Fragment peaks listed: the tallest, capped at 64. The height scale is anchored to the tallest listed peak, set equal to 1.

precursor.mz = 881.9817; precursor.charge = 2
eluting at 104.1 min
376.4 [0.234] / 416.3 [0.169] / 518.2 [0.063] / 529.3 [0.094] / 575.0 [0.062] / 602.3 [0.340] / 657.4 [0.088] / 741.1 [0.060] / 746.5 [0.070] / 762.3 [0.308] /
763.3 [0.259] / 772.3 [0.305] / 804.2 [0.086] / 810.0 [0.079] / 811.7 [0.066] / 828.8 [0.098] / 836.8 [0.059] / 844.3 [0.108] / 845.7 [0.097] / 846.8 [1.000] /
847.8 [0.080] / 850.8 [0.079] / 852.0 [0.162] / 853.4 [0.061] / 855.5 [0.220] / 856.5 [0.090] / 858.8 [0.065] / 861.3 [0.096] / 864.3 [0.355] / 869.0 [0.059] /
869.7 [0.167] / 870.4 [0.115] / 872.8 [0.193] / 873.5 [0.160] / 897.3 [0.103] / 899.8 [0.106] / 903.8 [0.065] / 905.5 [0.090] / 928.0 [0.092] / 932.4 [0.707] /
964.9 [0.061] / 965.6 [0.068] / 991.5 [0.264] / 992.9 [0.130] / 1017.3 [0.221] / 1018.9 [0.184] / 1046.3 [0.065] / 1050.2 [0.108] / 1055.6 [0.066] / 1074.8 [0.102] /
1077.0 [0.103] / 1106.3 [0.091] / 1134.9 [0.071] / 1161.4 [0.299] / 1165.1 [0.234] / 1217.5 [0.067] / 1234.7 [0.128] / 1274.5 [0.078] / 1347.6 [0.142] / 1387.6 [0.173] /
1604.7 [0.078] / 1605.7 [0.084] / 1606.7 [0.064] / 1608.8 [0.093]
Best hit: [TMT6plex]-WIQDC[Carbamidomethyl]NDLLK[TMT6plex]
P(correct): 0.99
Not ruled out: n/a
Modified residues: a TMT 6/10/11-plex tag on the N-terminus, carbamidomethylation on C5 and a TMT 6/10/11-plex tag on K10
Precursor error: -0.1 ppm
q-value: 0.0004
Source protein: Nesprin-1 (Syne1, Q6ZWR6)
Taxon: Mus musculus
Precursor neutral mass: 1761.949 Da
Ions assigned: 932.4 [b5]; 602.3 [y3]; 772.3 [b4]; 1161.4 [b7]; 991.5 [y6]; 872.8 [precursor-H2O^2+]; 1387.6 [b9]; 416.3 [b1]; 1347.6 [y9]; 529.3 [b2]; 657.4 [b3]; 1274.5 [b8]; 1217.5 [y8-NH3]; 1046.3 [b6]

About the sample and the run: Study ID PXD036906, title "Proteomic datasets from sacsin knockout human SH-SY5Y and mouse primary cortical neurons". Species sampled: Mus musculus. enzyme=trypsin. Which fragmentation method? CID. The fragment scans are low resolution (about ±0.5 m/z).